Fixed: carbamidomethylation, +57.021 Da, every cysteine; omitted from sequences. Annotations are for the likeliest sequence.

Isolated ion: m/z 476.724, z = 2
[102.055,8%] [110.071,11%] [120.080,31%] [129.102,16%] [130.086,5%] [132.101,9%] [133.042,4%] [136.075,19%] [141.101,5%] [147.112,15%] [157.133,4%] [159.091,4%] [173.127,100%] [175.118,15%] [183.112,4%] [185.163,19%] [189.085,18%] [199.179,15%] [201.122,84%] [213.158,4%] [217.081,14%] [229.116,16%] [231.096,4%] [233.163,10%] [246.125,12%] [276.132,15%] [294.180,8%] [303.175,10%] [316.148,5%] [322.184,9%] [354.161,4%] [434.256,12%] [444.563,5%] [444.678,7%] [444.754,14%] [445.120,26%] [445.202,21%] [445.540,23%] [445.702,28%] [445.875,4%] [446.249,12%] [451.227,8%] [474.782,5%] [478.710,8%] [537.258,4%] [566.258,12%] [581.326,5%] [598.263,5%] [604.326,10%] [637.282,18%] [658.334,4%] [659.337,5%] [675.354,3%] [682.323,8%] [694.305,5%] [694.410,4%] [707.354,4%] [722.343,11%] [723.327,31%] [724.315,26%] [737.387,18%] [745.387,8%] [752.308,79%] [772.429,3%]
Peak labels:
102.055,E immonium
120.080,F immonium
173.127,a2
175.118,y1
183.112,b2-H2O
201.122,b2
316.148,b3
322.184,y2
451.227,y3
566.258,y4
637.282,y5
752.308,y6
Best match: SLDADEFR
ID confidence: almost certain
Modifications: none
Calculated mass: 951.4298 Da
Bond coverage: 6 of 7
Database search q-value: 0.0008
From protein: Calcyphosin (CAPS, Q13938)
Organism: Homo sapiens
Measured neutral mass: 951.433 Da

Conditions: The sample was prepared from Homo sapiens. Sample conditions: material: tracheal aspirate; clinical group: intubated premature infant with lung injury. Digestion was done with trypsin. Fragmentation by HCD; spectra measured on Q Exactive.